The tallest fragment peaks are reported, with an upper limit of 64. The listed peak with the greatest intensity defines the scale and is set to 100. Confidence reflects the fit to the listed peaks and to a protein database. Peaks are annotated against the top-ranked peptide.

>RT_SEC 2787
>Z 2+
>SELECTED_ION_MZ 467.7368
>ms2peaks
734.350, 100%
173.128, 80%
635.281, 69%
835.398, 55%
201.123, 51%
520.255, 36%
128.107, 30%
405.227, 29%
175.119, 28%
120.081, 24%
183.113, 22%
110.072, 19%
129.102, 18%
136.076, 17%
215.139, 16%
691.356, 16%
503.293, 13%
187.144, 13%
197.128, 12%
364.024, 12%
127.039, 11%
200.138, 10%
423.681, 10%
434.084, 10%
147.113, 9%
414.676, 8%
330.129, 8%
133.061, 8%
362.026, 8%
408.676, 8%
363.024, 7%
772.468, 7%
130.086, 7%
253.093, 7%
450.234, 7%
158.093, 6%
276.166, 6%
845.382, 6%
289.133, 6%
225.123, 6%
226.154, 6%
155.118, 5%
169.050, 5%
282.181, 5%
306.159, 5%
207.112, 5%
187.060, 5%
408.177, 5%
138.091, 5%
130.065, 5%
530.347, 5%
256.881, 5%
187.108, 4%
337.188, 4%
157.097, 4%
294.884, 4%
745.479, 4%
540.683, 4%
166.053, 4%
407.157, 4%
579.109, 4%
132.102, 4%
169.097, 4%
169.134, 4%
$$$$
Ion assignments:
y1 +R	175.12
y2 +M	306.16
y3 +V	405.23
y4 +D	520.26
y5 +D	635.28
y6 +V	734.35
y7 +T	835.40
b2 +VT	201.12
y1-NH3	158.09
y2-NH3	289.13
b2-H2O	183.11
b3-H2O	282.18
a2	173.13
int(VDD)	330.13
Plausible peptides: {"VTVDDVMR": "firm"}
Elemental formula: C38H67N11O14S; Calculated mass: 933.4590 Da; Source protein: mitochondrial processing peptidase (A0A0F7SIP6); Residues: 420-427; Measured neutral mass: 933.459 Da; Residues whose order the peaks leave open: none

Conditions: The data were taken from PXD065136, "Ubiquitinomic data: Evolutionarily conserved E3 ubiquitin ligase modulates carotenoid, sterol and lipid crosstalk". The sample material stems from Phaffia rhodozyma. Recorded for this sample: strain: CBS 6938; genotype: wild type; material: cells; time: 12 h culture; extract: K-ε-GG ubiquitin remnant peptide enrichment. Proteins were digested with trypsin. Run on Q Exactive HF-X, fragmented with HCD.